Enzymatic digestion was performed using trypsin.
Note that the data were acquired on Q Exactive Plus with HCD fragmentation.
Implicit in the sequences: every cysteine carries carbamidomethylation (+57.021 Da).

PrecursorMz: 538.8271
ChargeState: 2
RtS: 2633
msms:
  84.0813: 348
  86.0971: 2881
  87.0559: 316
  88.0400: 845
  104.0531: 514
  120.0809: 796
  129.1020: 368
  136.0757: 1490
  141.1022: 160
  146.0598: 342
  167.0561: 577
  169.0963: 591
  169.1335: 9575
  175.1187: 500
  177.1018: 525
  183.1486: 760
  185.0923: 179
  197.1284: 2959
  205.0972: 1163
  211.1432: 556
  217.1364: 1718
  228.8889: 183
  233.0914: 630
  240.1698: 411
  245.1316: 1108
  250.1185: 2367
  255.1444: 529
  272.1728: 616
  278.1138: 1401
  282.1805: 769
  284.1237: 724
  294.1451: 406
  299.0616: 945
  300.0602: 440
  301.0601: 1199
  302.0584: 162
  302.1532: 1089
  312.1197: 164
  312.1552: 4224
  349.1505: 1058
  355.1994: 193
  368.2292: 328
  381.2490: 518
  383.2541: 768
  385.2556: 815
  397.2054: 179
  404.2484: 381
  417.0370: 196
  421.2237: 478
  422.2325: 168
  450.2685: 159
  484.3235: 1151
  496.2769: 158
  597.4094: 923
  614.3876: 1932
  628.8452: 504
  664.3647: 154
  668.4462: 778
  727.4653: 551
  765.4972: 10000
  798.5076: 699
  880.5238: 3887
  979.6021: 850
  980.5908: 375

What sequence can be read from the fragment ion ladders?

The uncharged mass of the precursor at m/z 538.8271 (2+) is 1075.640 Da.

The y-ion series, read from the C-terminus, with a start of 19.018 (water plus a proton):
y1 175.1187: +156.1009 = R
y2 272.1728: +97.0541 = P
y3 385.2556: +113.0828 = L/I
y4 484.3235: +99.0679 = V
y5 597.4094: +113.0859 = L/I
y6 668.4462: +71.0368 = A
y7 765.4972: +97.0510 = P
y8 880.5238: +115.0266 = D
y9 979.6021: +99.0783 = V
From the end of the y ladder to the whole peptide (MH+): 97.04 = P

Beginning at a proton (1.007), read the b ions from the N-terminus:
b2 197.1284: +196.1211 = a gap that fits P + V (order open)
b3 312.1552: +115.0268 = D

The matching peptide is PVDPALVLPR; 1075.639 Da is its calculated mass. These steps cannot tell L from I.

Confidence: high, 99%
Labelled peaks: imm L/I 86.0971, imm D 88.0400, int. PA-CO 141.1022, int. PA 169.0963, a2 169.1335, y1 175.1187, int. LP-CO 183.1486, b2 197.1284, int. LP 211.1432, y2-NH3 255.1444, y2 272.1728, int. PAL 282.1805, int. DPA 284.1237, b3-H2O 294.1451, b3 312.1552, y3-NH3 368.2292, int. PALV 381.2490, y7++ 383.2541, y3 385.2556, int. DPAL 397.2054, y4 484.3235, y5 597.4094, y6 668.4462, y7 765.4972, y8 880.5238, y9 979.6021